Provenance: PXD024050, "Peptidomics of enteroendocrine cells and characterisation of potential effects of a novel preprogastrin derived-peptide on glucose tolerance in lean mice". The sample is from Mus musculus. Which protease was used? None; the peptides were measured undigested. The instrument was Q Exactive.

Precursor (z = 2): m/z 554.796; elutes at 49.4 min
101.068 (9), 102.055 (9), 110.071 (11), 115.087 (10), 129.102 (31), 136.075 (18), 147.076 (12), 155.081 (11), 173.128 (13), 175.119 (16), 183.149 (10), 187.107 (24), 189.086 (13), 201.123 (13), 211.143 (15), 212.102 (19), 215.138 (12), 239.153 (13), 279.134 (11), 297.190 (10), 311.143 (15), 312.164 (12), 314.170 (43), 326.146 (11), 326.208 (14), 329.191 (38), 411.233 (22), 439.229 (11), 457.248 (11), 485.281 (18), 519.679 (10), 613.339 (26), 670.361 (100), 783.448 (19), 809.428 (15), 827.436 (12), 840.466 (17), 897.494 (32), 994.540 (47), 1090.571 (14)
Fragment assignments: [(175.119, "y1"), (329.191, "y3"), (485.281, "y5"), (613.339, "y7"), (670.361, "y8"), (783.448, "y9"), (840.466, "y10"), (897.494, "y11"), (994.540, "y12"), (212.102, "b3"), (326.146, "b5"), (439.229, "b6"), (312.164, "y3-NH3"), (411.233, "y4-NH3"), (155.081, "int. GP")]
Proposed sequence: GGPGGLGGAGVPGR
Confidence in the match: confident, 99%
Modified residues: none
Formula: C46H77N17O15
Backbone bonds with an ion: 9 of 13
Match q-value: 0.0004
Precursor neutral mass: 1107.577 Da
Stretches of unproven order: G8-A9, G10-V11, P12-G13